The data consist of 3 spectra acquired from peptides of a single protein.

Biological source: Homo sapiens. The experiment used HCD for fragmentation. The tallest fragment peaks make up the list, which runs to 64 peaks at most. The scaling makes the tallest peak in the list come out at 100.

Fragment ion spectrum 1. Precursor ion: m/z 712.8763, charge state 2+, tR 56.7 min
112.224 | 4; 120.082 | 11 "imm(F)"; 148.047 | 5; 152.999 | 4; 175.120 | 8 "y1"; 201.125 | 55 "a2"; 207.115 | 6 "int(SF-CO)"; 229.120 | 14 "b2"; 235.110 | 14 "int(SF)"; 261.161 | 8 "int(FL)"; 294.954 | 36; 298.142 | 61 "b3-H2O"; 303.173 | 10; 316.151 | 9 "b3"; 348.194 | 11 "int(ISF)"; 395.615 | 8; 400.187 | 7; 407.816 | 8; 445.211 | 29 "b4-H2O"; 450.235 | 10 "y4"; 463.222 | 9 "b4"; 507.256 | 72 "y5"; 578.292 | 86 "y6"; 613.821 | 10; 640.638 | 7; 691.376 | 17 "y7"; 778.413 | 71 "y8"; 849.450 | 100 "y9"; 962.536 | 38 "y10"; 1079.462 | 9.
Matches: {"N(deam)ISFLASLAGSTSR": "very strong"}

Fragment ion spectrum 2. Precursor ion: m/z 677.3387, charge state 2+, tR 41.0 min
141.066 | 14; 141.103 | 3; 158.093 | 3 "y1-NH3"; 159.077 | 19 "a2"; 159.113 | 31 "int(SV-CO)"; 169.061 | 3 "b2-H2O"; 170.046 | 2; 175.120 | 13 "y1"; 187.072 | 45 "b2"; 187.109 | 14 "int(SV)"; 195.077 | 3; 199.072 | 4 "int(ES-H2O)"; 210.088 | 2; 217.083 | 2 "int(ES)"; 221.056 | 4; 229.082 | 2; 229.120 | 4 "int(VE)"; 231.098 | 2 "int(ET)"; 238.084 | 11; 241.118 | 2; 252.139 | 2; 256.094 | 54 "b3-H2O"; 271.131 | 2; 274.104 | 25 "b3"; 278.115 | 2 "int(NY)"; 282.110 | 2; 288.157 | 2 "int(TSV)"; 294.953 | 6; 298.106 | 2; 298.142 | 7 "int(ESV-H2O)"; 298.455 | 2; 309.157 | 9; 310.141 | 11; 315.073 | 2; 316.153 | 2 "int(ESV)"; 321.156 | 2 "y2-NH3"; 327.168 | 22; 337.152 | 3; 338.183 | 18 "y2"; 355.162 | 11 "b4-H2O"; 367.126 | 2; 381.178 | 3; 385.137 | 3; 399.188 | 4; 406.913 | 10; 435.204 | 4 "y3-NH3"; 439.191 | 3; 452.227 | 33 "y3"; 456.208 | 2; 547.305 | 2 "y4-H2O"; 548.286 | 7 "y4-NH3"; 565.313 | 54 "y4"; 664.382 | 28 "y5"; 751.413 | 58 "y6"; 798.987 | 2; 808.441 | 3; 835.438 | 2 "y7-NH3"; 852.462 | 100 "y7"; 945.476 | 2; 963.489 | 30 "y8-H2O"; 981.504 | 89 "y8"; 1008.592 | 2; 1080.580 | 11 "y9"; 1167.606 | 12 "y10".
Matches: {"GESVETSVLNYR": "very strong"}

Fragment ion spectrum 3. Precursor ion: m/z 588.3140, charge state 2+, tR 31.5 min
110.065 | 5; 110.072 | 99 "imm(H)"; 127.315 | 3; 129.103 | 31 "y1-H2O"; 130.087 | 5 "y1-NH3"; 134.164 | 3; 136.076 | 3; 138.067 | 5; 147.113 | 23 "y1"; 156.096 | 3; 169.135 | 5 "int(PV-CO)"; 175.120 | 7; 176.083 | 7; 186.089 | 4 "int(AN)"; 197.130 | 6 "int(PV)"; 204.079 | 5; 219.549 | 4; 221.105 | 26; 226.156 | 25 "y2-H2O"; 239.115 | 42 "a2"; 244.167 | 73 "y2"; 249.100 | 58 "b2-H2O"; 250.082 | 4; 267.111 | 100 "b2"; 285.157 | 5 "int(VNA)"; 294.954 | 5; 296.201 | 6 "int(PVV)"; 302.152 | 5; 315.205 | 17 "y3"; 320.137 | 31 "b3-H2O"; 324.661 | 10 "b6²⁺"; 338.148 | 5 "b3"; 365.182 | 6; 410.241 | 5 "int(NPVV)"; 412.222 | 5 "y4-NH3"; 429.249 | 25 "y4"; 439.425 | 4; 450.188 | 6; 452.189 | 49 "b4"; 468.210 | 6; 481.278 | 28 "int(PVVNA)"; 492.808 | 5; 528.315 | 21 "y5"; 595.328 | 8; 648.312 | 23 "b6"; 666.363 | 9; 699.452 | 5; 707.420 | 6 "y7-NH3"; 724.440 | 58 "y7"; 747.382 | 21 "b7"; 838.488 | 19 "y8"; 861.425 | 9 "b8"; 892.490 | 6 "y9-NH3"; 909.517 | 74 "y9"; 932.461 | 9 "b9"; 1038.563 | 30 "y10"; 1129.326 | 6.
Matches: {"HEANPVVNAPK": "very strong"}

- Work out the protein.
  AN1-type zinc finger protein 4 (ZFAND4, Q86XD8).

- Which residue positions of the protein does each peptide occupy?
  GESVETSVLNYR (451-462), NISFLASLAGSTSR (566-579), HEANPVVNAPK (713-723).

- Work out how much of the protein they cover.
  37 of 727 residues covered (5%).